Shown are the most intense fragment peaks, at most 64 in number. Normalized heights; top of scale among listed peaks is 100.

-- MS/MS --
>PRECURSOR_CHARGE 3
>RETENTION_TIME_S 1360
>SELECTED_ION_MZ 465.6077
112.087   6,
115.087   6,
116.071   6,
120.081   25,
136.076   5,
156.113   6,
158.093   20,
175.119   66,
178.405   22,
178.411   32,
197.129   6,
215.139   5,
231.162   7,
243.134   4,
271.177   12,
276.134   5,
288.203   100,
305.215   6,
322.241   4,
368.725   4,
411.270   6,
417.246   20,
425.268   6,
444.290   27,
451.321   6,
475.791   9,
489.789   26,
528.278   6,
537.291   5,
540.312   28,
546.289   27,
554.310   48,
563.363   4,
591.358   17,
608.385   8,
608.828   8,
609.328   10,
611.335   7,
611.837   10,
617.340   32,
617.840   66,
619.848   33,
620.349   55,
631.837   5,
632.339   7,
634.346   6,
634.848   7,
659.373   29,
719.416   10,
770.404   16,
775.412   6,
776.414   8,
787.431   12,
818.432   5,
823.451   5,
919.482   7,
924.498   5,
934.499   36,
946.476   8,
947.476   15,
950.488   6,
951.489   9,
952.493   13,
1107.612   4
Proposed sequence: (+304.21)-RFQLEELR, probability 0.99
Molecular formula: C56[13C]7H104N16[15N]2O17
Monoisotopic mass: 1393.8002 Da
Error: +0.7 ppm
Explained intensity: 51%
Bond coverage: 7 of 7
Source protein: Ataxin-2-like protein (ATXN2L, Q8WWM7)
Residues: 539-546
Protein's organism: Homo sapiens
Residues whose order the peaks leave open: none
Peak annotations:
| m/z | ion |
|---|---|
| 112.087 | immonium R-NH3 |
| 120.081 | immonium F |
| 158.093 | y1-NH3 |
| 175.119 | y1 |
| 215.139 | int(LE-CO) |
| 231.162 | b1++ |
| 243.134 | int(LE) |
| 271.177 | y2-NH3 |
| 276.134 | int(FQ) |
| 288.203 | y2 |
| 305.215 | cleaved tag |
| 368.725 | b3++ |
| 417.246 | y3 |
| 425.268 | b4++ |
| 489.789 | b5++ |
| 528.278 | y4-H2O |
| 546.289 | y4 |
| 554.310 | b6++ |
| 591.358 | b2-NH3 |
| 608.385 | b2 |
| 659.373 | y5 |
| 719.416 | b3-NH3 |
| 770.404 | y6-NH3 |
| 787.431 | y6 |
| 934.499 | y7 |
| 1107.612 | b6 |

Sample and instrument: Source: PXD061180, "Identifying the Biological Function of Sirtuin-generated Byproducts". The sample was prepared from Homo sapiens. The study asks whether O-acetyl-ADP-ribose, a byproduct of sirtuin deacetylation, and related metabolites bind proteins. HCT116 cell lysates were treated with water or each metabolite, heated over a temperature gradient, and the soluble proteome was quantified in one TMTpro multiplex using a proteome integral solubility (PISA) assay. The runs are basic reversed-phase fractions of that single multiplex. The sample: strain: HCT116; material: cell lysate; extract: soluble fraction after 48-58 °C heat gradient; multiplexed treatments: water control, O-acetyl-ADP-ribose, ADP-ribose, nicotinamide, NAD, AMP (1 mM each). The digest was prepared with trypsin. Fragment spectra were generated by HCD and measured on Orbitrap Fusion Lumos.